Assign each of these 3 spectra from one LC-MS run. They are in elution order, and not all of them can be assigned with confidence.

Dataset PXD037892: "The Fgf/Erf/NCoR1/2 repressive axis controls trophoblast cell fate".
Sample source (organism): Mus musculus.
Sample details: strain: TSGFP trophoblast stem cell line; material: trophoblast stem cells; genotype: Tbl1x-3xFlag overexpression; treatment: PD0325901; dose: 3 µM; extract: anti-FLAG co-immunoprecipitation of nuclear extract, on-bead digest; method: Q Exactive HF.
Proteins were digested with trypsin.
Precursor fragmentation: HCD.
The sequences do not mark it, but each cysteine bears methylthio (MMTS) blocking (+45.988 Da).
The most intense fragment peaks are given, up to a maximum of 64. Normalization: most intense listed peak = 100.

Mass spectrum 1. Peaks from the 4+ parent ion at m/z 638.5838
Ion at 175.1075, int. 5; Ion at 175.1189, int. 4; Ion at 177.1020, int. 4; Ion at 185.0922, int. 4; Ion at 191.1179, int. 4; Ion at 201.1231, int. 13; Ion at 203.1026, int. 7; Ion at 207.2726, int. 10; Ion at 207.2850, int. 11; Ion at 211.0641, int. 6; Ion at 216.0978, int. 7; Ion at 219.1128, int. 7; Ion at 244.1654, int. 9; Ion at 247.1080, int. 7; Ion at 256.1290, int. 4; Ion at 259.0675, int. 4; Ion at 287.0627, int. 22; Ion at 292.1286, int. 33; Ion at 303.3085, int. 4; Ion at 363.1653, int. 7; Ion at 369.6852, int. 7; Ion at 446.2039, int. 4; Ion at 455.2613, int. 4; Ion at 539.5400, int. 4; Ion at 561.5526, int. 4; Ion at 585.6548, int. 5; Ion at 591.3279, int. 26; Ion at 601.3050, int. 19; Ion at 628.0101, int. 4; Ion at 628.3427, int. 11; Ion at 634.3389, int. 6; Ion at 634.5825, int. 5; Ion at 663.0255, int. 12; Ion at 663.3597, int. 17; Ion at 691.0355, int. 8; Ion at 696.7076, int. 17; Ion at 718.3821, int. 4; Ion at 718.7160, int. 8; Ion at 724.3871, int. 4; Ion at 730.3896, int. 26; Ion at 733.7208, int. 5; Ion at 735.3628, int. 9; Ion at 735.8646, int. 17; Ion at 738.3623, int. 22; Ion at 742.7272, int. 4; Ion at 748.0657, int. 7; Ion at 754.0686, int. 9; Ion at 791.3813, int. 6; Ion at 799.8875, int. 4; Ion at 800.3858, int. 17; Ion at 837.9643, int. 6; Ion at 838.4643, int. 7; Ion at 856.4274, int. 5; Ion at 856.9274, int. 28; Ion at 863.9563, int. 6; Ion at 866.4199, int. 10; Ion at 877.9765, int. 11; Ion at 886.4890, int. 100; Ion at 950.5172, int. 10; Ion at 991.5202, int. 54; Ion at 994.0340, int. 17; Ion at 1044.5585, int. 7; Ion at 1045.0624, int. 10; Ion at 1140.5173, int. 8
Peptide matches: {"SGFATTSQPGPR[+28.0313]LPFIQHSQNPR": "80%", "another sequence or form": "20%"}
Peak assignments:
Ion at 175.1075, int. 5 (internal TT-CO); Ion at 175.1189, int. 4 (y1); Ion at 177.1020, int. 4 (unassigned); Ion at 185.0922, int. 4 (internal TT-H2O); Ion at 191.1179, int. 4 (internal FA-CO); Ion at 201.1231, int. 13 (unassigned); Ion at 203.1026, int. 7 (internal TT); Ion at 207.2726, int. 10 (unassigned); Ion at 207.2850, int. 11 (unassigned); Ion at 211.0641, int. 6 (unassigned); Ion at 216.0978, int. 7 (internal SQ); Ion at 219.1128, int. 7 (internal FA); Ion at 244.1654, int. 9 (unassigned); Ion at 247.1080, int. 7 (unassigned); Ion at 256.1290, int. 4 (unassigned); Ion at 259.0675, int. 4 (unassigned); Ion at 287.0627, int. 22 (unassigned); Ion at 292.1286, int. 33 (b3); Ion at 303.3085, int. 4 (unassigned); Ion at 363.1653, int. 7 (b4); Ion at 369.6852, int. 7 (y6++); Ion at 446.2039, int. 4 (b5-H2O); Ion at 455.2613, int. 4 (unassigned); Ion at 539.5400, int. 4 (unassigned); Ion at 561.5526, int. 4 (unassigned); Ion at 585.6548, int. 5 (unassigned); Ion at 591.3279, int. 26 (y15+++); Ion at 601.3050, int. 19 (y5); Ion at 628.0101, int. 4 (unassigned); Ion at 628.3427, int. 11 (unassigned); Ion at 634.3389, int. 6 (unassigned); Ion at 634.5825, int. 5 (unassigned); Ion at 663.0255, int. 12 (y17+++); Ion at 663.3597, int. 17 (y17+++ isotope); Ion at 691.0355, int. 8 (unassigned); Ion at 696.7076, int. 17 (y18+++); Ion at 718.3821, int. 4 (unassigned); Ion at 718.7160, int. 8 (unassigned); Ion at 724.3871, int. 4 (unassigned); Ion at 730.3896, int. 26 (y19+++); Ion at 733.7208, int. 5 (unassigned); Ion at 735.3628, int. 9 (unassigned); Ion at 735.8646, int. 17 (unassigned); Ion at 738.3623, int. 22 (y6); Ion at 742.7272, int. 4 (unassigned); Ion at 748.0657, int. 7 (unassigned); Ion at 754.0686, int. 9 (y20+++); Ion at 791.3813, int. 6 (unassigned); Ion at 799.8875, int. 4 (unassigned); Ion at 800.3858, int. 17 (unassigned); Ion at 837.9643, int. 6 (y14++); Ion at 838.4643, int. 7 (y14++ isotope); Ion at 856.4274, int. 5 (unassigned); Ion at 856.9274, int. 28 (unassigned); Ion at 863.9563, int. 6 (unassigned); Ion at 866.4199, int. 10 (y7); Ion at 877.9765, int. 11 (y15-NH3++); Ion at 886.4890, int. 100 (y15++); Ion at 950.5172, int. 10 (y16++); Ion at 991.5202, int. 54 (unassigned); Ion at 994.0340, int. 17 (y17++); Ion at 1044.5585, int. 7 (y18++); Ion at 1045.0624, int. 10 (y18++ isotope); Ion at 1140.5173, int. 8 (unassigned)

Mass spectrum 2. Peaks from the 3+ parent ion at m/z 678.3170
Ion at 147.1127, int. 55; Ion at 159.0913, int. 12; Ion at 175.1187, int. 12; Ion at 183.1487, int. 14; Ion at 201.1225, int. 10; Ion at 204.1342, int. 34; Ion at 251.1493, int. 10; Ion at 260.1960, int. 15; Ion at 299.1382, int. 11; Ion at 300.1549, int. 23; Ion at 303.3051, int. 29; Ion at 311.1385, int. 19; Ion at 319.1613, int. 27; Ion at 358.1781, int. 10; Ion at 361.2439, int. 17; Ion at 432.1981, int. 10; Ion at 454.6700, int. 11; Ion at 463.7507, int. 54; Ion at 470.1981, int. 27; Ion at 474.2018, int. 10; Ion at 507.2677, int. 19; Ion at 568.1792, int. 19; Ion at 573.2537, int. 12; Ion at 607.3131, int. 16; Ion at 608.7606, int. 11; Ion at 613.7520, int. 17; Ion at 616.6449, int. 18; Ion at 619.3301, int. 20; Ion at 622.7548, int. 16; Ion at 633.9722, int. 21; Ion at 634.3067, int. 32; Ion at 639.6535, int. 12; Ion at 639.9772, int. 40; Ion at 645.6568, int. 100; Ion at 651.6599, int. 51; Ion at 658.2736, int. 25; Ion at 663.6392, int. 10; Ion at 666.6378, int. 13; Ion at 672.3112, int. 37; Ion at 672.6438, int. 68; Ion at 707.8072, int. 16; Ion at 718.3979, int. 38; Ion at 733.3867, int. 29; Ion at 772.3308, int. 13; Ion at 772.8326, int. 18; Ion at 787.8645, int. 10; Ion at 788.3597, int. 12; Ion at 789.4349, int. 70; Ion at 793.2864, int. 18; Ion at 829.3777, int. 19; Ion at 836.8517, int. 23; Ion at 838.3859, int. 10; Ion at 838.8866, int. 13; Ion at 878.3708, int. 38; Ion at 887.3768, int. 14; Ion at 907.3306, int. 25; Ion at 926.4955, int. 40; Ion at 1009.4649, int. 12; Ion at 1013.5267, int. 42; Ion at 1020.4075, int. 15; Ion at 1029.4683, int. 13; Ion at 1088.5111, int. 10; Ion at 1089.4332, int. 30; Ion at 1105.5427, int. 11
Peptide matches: {"DERS[+79.9663]PQNLSHAVEETLK": "95%"}
PTMs: phosphorylation on S4; Formula: C81H134N25O34P; Bonds covered: 13 of 16; Species: Mus musculus; Residues the ladder does not order: E2-S4, P5-Q6
Peak assignments:
Ion at 147.1127, int. 55 (y1); Ion at 159.0913, int. 12 (unassigned); Ion at 175.1187, int. 12 (unassigned); Ion at 183.1487, int. 14 (unassigned); Ion at 201.1225, int. 10 (internal LS); Ion at 204.1342, int. 34 (unassigned); Ion at 251.1493, int. 10 (unassigned); Ion at 260.1960, int. 15 (y2); Ion at 299.1382, int. 11 (unassigned); Ion at 300.1549, int. 23 (internal AVE); Ion at 303.3051, int. 29 (unassigned); Ion at 311.1385, int. 19 (unassigned); Ion at 319.1613, int. 27 (unassigned); Ion at 358.1781, int. 10 (unassigned); Ion at 361.2439, int. 17 (y3); Ion at 432.1981, int. 10 (unassigned); Ion at 454.6700, int. 11 (unassigned); Ion at 463.7507, int. 54 (y8++); Ion at 470.1981, int. 27 (b4-H3PO4); Ion at 474.2018, int. 10 (unassigned); Ion at 507.2677, int. 19 (y9++); Ion at 568.1792, int. 19 (b4); Ion at 573.2537, int. 12 (unassigned); Ion at 607.3131, int. 16 (unassigned); Ion at 608.7606, int. 11 (unassigned); Ion at 613.7520, int. 17 (b10-H2O++); Ion at 616.6449, int. 18 (unassigned); Ion at 619.3301, int. 20 (y5); Ion at 622.7548, int. 16 (b10++); Ion at 633.9722, int. 21 (unassigned); Ion at 634.3067, int. 32 (unassigned); Ion at 639.6535, int. 12 (unassigned); Ion at 639.9772, int. 40 (y16+++); Ion at 645.6568, int. 100 (precursor-H3PO4+++); Ion at 651.6599, int. 51 (unassigned); Ion at 658.2736, int. 25 (b11++); Ion at 663.6392, int. 10 (unassigned); Ion at 666.6378, int. 13 (unassigned); Ion at 672.3112, int. 37 (precursor-H2O+++); Ion at 672.6438, int. 68 (precursor-NH3+++); Ion at 707.8072, int. 16 (b12++); Ion at 718.3979, int. 38 (y6); Ion at 733.3867, int. 29 (y13++); Ion at 772.3308, int. 13 (b13++); Ion at 772.8326, int. 18 (b13++ isotope); Ion at 787.8645, int. 10 (b14-H3PO4++); Ion at 788.3597, int. 12 (b14-H3PO4++ isotope); Ion at 789.4349, int. 70 (y7); Ion at 793.2864, int. 18 (b6); Ion at 829.3777, int. 19 (unassigned); Ion at 836.8517, int. 23 (b14++); Ion at 838.3859, int. 10 (b15-H3PO4++); Ion at 838.8866, int. 13 (b15-H3PO4++ isotope); Ion at 878.3708, int. 38 (b15-H2O++); Ion at 887.3768, int. 14 (b15++); Ion at 907.3306, int. 25 (b7); Ion at 926.4955, int. 40 (y8); Ion at 1009.4649, int. 12 (b9-H3PO4); Ion at 1013.5267, int. 42 (y9); Ion at 1020.4075, int. 15 (b8); Ion at 1029.4683, int. 13 (unassigned); Ion at 1088.5111, int. 10 (unassigned); Ion at 1089.4332, int. 30 (b9-H2O); Ion at 1105.5427, int. 11 (unassigned)

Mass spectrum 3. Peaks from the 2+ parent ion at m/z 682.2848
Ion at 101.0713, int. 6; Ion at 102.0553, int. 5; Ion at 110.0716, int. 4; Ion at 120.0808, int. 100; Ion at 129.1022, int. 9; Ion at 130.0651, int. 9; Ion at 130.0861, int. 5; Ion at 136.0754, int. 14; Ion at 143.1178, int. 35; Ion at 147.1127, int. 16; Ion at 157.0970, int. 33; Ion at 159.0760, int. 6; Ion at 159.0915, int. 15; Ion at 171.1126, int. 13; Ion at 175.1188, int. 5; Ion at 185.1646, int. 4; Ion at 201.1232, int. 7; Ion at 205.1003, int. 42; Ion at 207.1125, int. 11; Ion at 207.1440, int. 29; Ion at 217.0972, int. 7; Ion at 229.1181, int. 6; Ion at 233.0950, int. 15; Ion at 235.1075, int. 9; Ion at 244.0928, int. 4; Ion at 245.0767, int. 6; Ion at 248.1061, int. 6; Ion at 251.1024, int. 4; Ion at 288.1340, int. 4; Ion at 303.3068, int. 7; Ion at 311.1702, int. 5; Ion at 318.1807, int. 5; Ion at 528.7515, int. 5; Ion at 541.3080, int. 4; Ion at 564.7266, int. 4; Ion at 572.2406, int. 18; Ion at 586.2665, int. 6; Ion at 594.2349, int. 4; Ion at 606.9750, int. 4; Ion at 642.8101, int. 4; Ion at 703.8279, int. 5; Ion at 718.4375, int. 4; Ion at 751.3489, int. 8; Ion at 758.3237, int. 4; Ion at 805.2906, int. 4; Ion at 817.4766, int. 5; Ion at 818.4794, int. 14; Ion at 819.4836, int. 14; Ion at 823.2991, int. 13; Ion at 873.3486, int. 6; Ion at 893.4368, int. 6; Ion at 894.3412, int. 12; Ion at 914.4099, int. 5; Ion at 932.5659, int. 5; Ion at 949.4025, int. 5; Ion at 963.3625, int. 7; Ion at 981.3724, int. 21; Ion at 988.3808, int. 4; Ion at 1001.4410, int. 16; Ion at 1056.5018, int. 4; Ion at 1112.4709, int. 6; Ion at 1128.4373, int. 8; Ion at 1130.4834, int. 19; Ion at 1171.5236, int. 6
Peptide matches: {"TMESYCQDVLK as its M+1 isotope": "90%"}
PTMs: only the fixed ones; Formula: C56H91N13O20S3; Bonds covered: 5 of 10; Species: Mus musculus; Residues the ladder does not order: T1-M2, C6-L10
Peak assignments:
Ion at 101.0713, int. 6 (imm. Q); Ion at 102.0553, int. 5 (imm. E); Ion at 110.0716, int. 4 (unassigned); Ion at 120.0808, int. 100 (unassigned); Ion at 129.1022, int. 9 (y1-H2O); Ion at 130.0651, int. 9 (unassigned); Ion at 130.0861, int. 5 (y1-NH3); Ion at 136.0754, int. 14 (imm. Y); Ion at 143.1178, int. 35 (unassigned); Ion at 147.1127, int. 16 (y1); Ion at 157.0970, int. 33 (unassigned); Ion at 159.0760, int. 6 (unassigned); Ion at 159.0915, int. 15 (unassigned); Ion at 171.1126, int. 13 (unassigned); Ion at 175.1188, int. 5 (unassigned); Ion at 185.1646, int. 4 (unassigned); Ion at 201.1232, int. 7 (unassigned); Ion at 205.1003, int. 42 (a2); Ion at 207.1125, int. 11 (unassigned); Ion at 207.1440, int. 29 (unassigned); Ion at 217.0972, int. 7 (unassigned); Ion at 229.1181, int. 6 (unassigned); Ion at 233.0950, int. 15 (b2); Ion at 235.1075, int. 9 (unassigned); Ion at 244.0928, int. 4 (unassigned); Ion at 245.0767, int. 6 (unassigned); Ion at 248.1061, int. 6 (unassigned); Ion at 251.1024, int. 4 (unassigned); Ion at 288.1340, int. 4 (unassigned); Ion at 303.3068, int. 7 (unassigned); Ion at 311.1702, int. 5 (unassigned); Ion at 318.1807, int. 5 (unassigned); Ion at 528.7515, int. 5 (unassigned); Ion at 541.3080, int. 4 (unassigned); Ion at 564.7266, int. 4 (unassigned); Ion at 572.2406, int. 18 (unassigned); Ion at 586.2665, int. 6 (unassigned); Ion at 594.2349, int. 4 (unassigned); Ion at 606.9750, int. 4 (unassigned); Ion at 642.8101, int. 4 (unassigned); Ion at 703.8279, int. 5 (unassigned); Ion at 718.4375, int. 4 (unassigned); Ion at 751.3489, int. 8 (y6); Ion at 758.3237, int. 4 (unassigned); Ion at 805.2906, int. 4 (unassigned); Ion at 817.4766, int. 5 (unassigned); Ion at 818.4794, int. 14 (unassigned); Ion at 819.4836, int. 14 (unassigned); Ion at 823.2991, int. 13 (unassigned); Ion at 873.3486, int. 6 (unassigned); Ion at 893.4368, int. 6 (unassigned); Ion at 894.3412, int. 12 (unassigned); Ion at 914.4099, int. 5 (y7); Ion at 932.5659, int. 5 (unassigned); Ion at 949.4025, int. 5 (unassigned); Ion at 963.3625, int. 7 (unassigned); Ion at 981.3724, int. 21 (unassigned); Ion at 988.3808, int. 4 (unassigned); Ion at 1001.4410, int. 16 (y8); Ion at 1056.5018, int. 4 (unassigned); Ion at 1112.4709, int. 6 (y9-H2O); Ion at 1128.4373, int. 8 (unassigned); Ion at 1130.4834, int. 19 (y9); Ion at 1171.5236, int. 6 (unassigned)